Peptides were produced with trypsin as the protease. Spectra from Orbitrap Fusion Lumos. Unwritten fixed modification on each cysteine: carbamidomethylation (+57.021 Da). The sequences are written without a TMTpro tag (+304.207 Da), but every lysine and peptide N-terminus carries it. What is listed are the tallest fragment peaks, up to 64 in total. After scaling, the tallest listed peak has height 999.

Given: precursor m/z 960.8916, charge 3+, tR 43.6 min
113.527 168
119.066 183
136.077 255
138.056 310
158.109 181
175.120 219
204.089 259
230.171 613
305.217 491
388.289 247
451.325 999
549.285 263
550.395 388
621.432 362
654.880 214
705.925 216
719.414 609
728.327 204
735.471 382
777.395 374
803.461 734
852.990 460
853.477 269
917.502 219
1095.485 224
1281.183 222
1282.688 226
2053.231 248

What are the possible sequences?
EDLDKVEPAVIEAQNAVK - almost certain, 99%

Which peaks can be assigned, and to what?
ion	m/z
intact tag	305.217
y1	451.325
b2	549.285
y2	550.395
y3	621.432
b6^2	654.880
b7^2	719.414
y4	735.471
b4	777.395
b9^2	803.461
b10^2	852.990

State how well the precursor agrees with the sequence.
Error +3.6 ppm vs. calculated m/z 960.8881.

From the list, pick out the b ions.
b2, b4, b6, b7, b9 and b10.